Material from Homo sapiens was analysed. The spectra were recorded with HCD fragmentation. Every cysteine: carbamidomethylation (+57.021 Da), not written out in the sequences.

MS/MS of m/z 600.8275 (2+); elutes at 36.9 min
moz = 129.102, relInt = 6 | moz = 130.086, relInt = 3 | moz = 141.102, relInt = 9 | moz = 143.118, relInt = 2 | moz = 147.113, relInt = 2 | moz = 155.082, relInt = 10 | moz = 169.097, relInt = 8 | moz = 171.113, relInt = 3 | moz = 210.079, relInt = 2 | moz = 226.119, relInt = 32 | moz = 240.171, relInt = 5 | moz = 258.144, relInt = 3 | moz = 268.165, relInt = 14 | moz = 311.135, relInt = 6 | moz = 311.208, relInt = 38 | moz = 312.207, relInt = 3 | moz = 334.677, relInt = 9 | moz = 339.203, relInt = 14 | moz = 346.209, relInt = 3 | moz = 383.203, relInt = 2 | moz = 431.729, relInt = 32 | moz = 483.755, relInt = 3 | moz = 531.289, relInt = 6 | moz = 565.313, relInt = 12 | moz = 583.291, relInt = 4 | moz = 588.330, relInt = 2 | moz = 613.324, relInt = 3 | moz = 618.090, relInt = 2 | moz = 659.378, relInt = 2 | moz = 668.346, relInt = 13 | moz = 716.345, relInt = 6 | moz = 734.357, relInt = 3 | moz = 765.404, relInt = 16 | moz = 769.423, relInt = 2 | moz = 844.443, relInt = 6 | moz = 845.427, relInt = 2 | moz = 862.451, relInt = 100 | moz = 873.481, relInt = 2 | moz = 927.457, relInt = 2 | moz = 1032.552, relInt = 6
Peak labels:
| m/z | ion |
|---|---|
| 147.113 | y1 |
| 346.209 | y3 |
| 531.289 | y5 |
| 668.346 | y6 |
| 334.677 | y6²⁺ |
| 765.404 | y7 |
| 383.203 | y7²⁺ |
| 862.451 | y8 |
| 431.729 | y8²⁺ |
| 1032.552 | y10 |
| 565.313 | y11²⁺ |
| 169.097 | b2 |
| 226.119 | b3 |
| 339.203 | b4 |
| 129.102 | y1-H2O |
| 130.086 | y1-NH3 |
| 845.427 | y8-NH3 |
| 141.102 | a2 |
| 311.208 | a4 |
| 143.118 | int(GL-CO) |
| 155.082 | int(PG) |
| 171.113 | int(GL) |
| 268.165 | int(PGL) |
Likeliest peptide: APGLPPHGQQAK
Match confidence: 99%
PTMs: none
Error: -0.5 ppm
Intensity explained: 86%
Residues whose order the peaks leave open: G8-Q9, Q10-A11